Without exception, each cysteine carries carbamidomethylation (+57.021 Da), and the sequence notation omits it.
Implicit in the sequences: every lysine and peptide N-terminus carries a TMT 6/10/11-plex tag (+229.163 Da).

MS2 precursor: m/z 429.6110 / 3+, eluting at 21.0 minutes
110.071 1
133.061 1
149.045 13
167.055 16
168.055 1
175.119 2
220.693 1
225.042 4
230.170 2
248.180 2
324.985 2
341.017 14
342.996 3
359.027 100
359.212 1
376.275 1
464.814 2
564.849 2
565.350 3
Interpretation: VELKPSR (high)
Modifications: only the fixed ones | Theoretical neutral mass: 1285.8124 Da | Precursor error: -0.9 ppm | Explained intensity: 4% | Bonds covered: 2 of 6 | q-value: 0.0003 | Stretches of unproven order: V1-K4, P5-S6
Ion assignments: y1 175.119, cleaved tag 230.170, b4++ 464.814

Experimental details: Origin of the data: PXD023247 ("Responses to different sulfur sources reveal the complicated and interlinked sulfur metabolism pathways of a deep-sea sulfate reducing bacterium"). In terms of species, the sample is from Oceanidesulfovibrio marinus. The sample was digested using trypsin. Mass spectrometer Q Exactive Plus, fragmentation HCD.